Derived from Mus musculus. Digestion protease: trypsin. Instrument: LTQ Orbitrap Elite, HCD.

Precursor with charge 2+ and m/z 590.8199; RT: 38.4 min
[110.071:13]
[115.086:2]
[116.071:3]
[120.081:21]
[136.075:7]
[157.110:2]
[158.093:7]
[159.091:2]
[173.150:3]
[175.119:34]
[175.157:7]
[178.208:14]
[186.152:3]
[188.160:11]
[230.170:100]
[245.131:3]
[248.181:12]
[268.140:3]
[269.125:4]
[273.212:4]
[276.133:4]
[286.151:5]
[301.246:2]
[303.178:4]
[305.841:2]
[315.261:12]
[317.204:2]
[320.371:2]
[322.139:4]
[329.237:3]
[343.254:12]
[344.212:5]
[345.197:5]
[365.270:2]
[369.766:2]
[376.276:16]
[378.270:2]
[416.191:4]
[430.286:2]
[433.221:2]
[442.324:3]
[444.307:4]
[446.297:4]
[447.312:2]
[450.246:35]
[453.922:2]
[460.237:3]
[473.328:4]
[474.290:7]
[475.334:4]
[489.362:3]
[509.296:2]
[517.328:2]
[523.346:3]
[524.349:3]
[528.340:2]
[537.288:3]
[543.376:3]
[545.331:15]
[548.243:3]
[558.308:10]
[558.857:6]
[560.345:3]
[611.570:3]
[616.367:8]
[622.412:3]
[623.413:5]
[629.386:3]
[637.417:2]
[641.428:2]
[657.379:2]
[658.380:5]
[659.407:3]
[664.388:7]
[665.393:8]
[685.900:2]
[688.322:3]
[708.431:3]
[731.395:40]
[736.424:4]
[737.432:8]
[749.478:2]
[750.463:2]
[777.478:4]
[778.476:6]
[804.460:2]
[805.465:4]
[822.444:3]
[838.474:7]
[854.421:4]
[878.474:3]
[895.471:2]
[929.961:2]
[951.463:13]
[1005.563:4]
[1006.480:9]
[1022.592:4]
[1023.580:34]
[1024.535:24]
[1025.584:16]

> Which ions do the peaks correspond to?
175.119 [y1] | 303.178 [y2] | 450.246 [y3] | 854.421 [y7] | 474.290 [b2] | 545.331 [b3] | 616.367 [b4] | 731.395 [b5] | 878.474 [b6] | 157.110 [y1-H2O] | 158.093 [y1-NH3] | 286.151 [y2-NH3] | 433.221 [y3-NH3] | 548.243 [y4-NH3] | 446.297 [a2] | 517.328 [a3] | 120.081 [immonium F] | 230.170 [intact tag]

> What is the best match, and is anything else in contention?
{"[TMT6plex]-PFAADFQR": "99%"}

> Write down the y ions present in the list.
y1, y2, y3 and y7.